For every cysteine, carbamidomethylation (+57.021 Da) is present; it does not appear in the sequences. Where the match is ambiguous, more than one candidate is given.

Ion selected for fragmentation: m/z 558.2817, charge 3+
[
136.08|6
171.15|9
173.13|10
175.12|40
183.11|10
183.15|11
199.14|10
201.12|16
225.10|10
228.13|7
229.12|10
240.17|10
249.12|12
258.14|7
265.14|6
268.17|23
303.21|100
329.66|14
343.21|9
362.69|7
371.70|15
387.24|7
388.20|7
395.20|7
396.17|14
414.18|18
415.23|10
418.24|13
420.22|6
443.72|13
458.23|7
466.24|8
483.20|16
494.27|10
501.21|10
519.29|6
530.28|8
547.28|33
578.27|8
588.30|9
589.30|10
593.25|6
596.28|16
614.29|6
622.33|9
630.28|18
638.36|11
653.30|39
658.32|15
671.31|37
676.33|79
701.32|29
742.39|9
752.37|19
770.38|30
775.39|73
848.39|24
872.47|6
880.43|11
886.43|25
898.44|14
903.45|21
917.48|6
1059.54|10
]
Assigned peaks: y1 +R = 175.12, y2 +K = 303.21, y3 +D = 418.24, y4 +E = 547.28, y5 +E = 676.33, y6 +V = 775.39, y6++ = 388.20, y7 +Q = 903.45, y9 +GV = 1059.54, y9++ = 530.28, y12+++ +HSI = 466.24, b3 +EFH = 414.18, b4 +S = 501.21, b5 +I = 614.29, b6 +G = 671.31, b7 +V = 770.38, b8 +Q = 898.44, y4-H2O++ = 265.14, y5-H2O = 658.32, y5-H2O++ = 329.66, y7-NH3 = 886.43, y7-NH3++ = 443.72, b3-H2O = 396.17, b4-H2O = 483.20, b5-H2O = 596.28, b6-H2O = 653.30, b7-H2O = 752.37, b8-H2O = 880.43, a2 = 249.12, a7 = 742.39, int(SI-CO) = 173.13, int(SI-H2O) = 183.11, int(SI) = 201.12, int(HS) = 225.10, int(VQ) = 228.13, int(VE) = 229.12, int(SIG) = 258.14, int(HSIG) = 395.20
Plausible peptides:
* EFHSIGVQVEEDKR - almost certain
PTMs: none | Calculated mass: 1671.8216 Da | Precursor error: +1.0 ppm | Explained intensity: 74% | Backbone bonds with an ion: 12 of 13 | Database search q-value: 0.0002 | Species: Mus musculus | Precursor neutral mass: 1671.823 Da | Order not fixed by the main ion series: E1-F2

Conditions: Species: Mus musculus. The study identifies PSD95-associated proteins in excitatory versus inhibitory neurons of mouse brain. A Cre-dependent PSD95-GFP knock-in was expressed in CaMKII-positive excitatory or vGAT-positive inhibitory neurons, and PSD95 complexes were pulled down with a GFP nanobody for proteomic analysis. Sample details: genotype: PSD95-GFP knock-in, Cre in CaMKII excitatory neurons; neuron type: excitatory; extract: GFP nanobody pull-down of PSD95 complexes. Proteins were subjected to digestion with trypsin. How were the spectra acquired? On LTQ, using HCD.